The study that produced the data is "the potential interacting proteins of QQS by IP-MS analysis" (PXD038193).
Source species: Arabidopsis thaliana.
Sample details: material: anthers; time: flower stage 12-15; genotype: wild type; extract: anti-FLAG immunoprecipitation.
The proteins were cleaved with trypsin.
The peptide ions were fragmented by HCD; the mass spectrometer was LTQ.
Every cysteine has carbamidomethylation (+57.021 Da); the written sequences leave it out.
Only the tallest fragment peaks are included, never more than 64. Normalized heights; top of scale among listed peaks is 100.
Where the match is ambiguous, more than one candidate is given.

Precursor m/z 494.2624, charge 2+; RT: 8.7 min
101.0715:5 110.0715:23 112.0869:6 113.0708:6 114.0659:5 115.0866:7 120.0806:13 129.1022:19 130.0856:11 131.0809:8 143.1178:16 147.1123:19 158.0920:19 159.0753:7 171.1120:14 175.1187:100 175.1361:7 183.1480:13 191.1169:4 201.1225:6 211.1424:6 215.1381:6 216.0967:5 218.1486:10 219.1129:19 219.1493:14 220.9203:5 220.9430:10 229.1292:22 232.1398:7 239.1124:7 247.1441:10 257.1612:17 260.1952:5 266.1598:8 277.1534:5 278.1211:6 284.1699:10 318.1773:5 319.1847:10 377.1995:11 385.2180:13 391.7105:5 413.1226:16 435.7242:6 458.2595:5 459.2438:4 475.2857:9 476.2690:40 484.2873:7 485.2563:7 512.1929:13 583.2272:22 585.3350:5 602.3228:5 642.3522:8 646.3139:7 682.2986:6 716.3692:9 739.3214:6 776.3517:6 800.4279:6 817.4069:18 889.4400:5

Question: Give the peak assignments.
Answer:
| m/z | ion |
|---|---|
| 101.0715 | Q immonium |
| 112.0869 | R-NH3 immonium |
| 143.1178 | a2 |
| 158.0920 | y1-NH3 |
| 171.1120 | b2 |
| 175.1187 | y1 |
| 232.1398 | y2 |
| 435.7242 | y8-H2O 2+ |
| 485.2563 | p-H2O 2+ |
| 602.3228 | y5 |
| 716.3692 | y6 |
| 817.4069 | y7 |

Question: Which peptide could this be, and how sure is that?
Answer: VATNEQLGR
Probability correct: 99%
Next best: nothing close

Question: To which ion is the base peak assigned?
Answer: The peak at m/z 175.1187 comes from y1, that is, the last residue (R), charge 1+.